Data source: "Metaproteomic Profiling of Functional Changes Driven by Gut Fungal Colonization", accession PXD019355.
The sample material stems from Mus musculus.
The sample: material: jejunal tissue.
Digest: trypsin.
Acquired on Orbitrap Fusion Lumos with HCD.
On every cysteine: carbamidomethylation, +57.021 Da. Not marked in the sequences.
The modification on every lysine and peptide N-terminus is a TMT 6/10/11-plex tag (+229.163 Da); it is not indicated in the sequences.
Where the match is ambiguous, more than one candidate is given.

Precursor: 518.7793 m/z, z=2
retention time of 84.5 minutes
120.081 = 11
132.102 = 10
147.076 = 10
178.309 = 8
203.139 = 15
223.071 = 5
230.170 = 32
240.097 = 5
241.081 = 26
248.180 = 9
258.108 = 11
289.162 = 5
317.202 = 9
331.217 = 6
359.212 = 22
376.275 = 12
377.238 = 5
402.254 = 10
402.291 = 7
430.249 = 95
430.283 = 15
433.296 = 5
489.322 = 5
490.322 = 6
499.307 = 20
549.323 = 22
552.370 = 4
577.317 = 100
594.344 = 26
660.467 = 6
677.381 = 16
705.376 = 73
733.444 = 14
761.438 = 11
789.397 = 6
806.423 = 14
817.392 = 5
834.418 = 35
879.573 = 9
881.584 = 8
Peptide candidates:
1) EAFQEAL | 0.99
PTMs: only the fixed ones
Intensity explained: 68%
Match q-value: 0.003
Protein match: Thioredoxin (Txn, P10639)
Taxon: Mus musculus
Measured neutral mass: 1035.544 Da
Termini: one end was not made by the enzyme
Order not shown by the fragments: none
Peaks accounted for:
- b3, 577.317
- b2, 430.249
- b4, 705.376
- b5, 834.418
- cleaved tag, 230.170
- b1, 359.212
- a3, 549.323
- a4, 677.381
- y2, 203.139
- a5, 806.423
- int(QE), 258.108
- imm(F), 120.081
- y1, 132.102
- a2, 402.254
- a1, 331.217
- int(QE-H2O), 240.097
- b5-NH3, 817.392